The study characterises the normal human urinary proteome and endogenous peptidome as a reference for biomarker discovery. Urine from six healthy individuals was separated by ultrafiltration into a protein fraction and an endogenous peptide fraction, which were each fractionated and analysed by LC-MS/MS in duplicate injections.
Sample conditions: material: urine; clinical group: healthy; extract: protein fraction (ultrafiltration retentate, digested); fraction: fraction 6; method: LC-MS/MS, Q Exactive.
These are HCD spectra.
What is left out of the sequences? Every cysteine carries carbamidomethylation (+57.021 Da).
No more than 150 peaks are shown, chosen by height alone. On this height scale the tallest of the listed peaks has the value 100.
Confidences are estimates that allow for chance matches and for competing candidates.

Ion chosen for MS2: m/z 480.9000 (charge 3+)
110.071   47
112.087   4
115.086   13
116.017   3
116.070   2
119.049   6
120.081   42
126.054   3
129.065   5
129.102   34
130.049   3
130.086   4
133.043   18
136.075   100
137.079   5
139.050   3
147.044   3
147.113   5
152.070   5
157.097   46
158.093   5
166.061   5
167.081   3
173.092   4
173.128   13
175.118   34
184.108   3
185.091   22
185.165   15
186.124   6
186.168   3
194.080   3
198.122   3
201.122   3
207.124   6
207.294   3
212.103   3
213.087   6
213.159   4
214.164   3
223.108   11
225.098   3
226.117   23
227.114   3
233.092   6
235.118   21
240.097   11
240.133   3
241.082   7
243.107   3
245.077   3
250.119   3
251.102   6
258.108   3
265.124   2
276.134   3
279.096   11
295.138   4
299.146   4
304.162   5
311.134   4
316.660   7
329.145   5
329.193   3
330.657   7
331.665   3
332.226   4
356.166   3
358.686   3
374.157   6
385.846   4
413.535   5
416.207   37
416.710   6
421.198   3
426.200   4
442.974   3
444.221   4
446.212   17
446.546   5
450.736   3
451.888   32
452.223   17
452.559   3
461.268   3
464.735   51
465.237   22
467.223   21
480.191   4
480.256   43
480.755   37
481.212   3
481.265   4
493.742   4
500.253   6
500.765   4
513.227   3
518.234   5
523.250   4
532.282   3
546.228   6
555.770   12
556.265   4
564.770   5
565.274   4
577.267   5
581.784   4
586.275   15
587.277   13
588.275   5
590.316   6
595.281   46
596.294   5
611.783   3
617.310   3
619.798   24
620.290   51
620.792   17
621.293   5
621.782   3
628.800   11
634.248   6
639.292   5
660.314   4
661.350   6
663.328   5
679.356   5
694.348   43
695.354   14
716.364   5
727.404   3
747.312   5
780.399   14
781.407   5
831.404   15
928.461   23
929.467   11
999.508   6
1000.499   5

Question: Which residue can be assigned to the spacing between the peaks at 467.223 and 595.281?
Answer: Gap 128.058: glutamine (Q), residue mass 128.059.

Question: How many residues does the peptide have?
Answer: Residue count: 12.

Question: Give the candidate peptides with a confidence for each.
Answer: SPQEAPHVQYER
Reliability: 99%

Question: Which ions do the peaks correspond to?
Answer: 110.071: imm(H) | 112.087: imm(R-NH3) | 136.075: imm(Y) | 137.079: imm(Y) M+1 | 157.097: a2 | 158.093: y1-NH3 | 167.081: b2-H2O | 175.118: y1 | 185.091: b2 | 198.122: internal-PQ-CO | 207.124: internal-PH-CO | 226.117: internal-PQ | 235.118: internal-PH | 240.097: internal-QE-H2O | 258.108: internal-QE | 295.138: b3-H2O | 304.162: y2 | 311.134: internal-QEA-H2O | 329.145: internal-QEA | 416.207: y6^2+ | 416.710: y6^2+ M+1 | 426.200: internal-PQEA | 451.888: y11^3+ | 452.223: y11^3+ M+1 | 452.559: y11^3+ M+2 | 464.735: y7^2+ | 465.237: y7^2+ M+1 | 467.223: y3 | 500.253: y8^2+ | 513.227: b5 | 523.250: internal-PQEAP | 555.770: y9-H2O^2+ | 564.770: y9^2+ | 565.274: y9^2+ M+1 | 577.267: y4-H2O | 595.281: y4 | 619.798: y10-H2O^2+ | 620.290: y10-NH3^2+ | 620.792: y10-NH3^2+ M+1 | 621.293: y10-NH3^2+ M+2 | 628.800: y10^2+ | 694.348: y5 | 695.354: y5 M+1 | 831.404: y6 | 928.461: y7 | 929.467: y7 M+1 | 999.508: y8